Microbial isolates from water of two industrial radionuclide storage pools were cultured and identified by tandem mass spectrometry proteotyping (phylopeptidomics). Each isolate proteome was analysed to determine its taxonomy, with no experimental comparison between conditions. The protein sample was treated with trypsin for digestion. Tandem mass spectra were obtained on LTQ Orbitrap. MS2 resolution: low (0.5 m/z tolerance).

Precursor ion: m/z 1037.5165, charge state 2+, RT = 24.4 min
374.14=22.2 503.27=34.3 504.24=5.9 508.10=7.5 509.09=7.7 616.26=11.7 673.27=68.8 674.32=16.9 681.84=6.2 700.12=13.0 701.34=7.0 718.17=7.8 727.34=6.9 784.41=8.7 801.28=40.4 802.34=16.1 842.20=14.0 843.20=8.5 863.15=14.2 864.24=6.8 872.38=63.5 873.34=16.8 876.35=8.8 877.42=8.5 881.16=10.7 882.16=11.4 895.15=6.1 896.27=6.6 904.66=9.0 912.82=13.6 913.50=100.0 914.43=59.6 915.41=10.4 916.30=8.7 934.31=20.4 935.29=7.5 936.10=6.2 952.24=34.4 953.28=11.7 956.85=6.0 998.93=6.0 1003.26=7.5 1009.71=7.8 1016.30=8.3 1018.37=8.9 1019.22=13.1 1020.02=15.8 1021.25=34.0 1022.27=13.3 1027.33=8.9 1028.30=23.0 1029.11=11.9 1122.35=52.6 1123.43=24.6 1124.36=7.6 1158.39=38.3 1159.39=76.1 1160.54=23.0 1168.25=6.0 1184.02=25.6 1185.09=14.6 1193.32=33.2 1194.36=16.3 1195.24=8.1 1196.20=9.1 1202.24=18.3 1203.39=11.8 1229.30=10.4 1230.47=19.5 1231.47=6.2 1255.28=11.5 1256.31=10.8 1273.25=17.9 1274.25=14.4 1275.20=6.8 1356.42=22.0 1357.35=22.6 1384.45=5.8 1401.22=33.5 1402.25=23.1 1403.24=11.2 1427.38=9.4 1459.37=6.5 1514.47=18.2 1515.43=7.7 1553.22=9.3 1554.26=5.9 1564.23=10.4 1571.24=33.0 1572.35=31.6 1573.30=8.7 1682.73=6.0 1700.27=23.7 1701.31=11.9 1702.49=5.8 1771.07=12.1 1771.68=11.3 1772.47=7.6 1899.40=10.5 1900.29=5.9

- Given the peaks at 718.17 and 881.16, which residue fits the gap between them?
  Peak-to-peak difference 162.99; matches tyrosine (Y), residue mass 163.06.

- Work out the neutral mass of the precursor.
  With 1.00728 as the proton mass, (m/z − 1.00728) × 2 = 2073.018 Da.

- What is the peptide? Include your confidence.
  FTPTLSAYASYAQGLEAGAR, probability 99%

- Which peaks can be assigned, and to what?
  * 374.14 = y4
* 503.27 = y5
* 616.26 = y6
* 673.27 = y7
* 801.28 = y8
* 872.38 = y9
* 1122.35 = y11
* 1193.32 = y12
* 1356.42 = y13
* 1427.38 = y14
* 1514.47 = y15
* 913.50 = y18++
* 718.17 = b7
* 881.16 = b8
* 952.24 = b9
* 1202.24 = b11
* 1401.22 = b13
* 1771.68 = b17
* 1018.37 = y10-NH3
* 509.09 = y10-H2O++
* 700.12 = b7-H2O
* 863.15 = b8-H2O
* 934.31 = b9-H2O
* 1021.25 = b10-H2O
* 1384.45 = b13-NH3
* 1682.73 = b16-H2O
* 1028.30 = parent-H2O++
* 504.24 = y5 13C
* 674.32 = y7 13C
* 802.34 = y8 13C
* 864.24 = b8-H2O 13C
* 873.34 = y9 13C
* 935.29 = b9-H2O 13C
* 953.28 = b9 13C
* 1022.27 = b10-H2O 13C
* 1123.43 = y11 13C
* 1194.36 = y12 13C
* 1203.39 = b11 13C
* 1357.35 = y13 13C
* 1402.25 = b13 13C
* 1515.43 = y15 13C

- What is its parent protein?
  TonB-dependent siderophore receptor (GJQ57_20230, A0A7X2HQT8, Ralstonia pickettii), residues 477 to 496; number of other genes with the same peptide: 1.

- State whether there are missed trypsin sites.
  None were missed.